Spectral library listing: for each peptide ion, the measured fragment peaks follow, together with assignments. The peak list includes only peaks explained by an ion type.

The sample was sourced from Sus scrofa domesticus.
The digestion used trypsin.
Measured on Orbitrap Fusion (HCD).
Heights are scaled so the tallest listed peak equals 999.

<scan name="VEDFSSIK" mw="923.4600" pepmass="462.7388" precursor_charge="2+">
<m_z>825.41 697.36 696.35 581.33 347.22 229.11</m_z>
<I>586 308 999 464 404 382</I>
<label>"y7" "y6 iso1" "y6" "y5" "y3" "b2"</label>
</scan>
Estimated confidence: 99%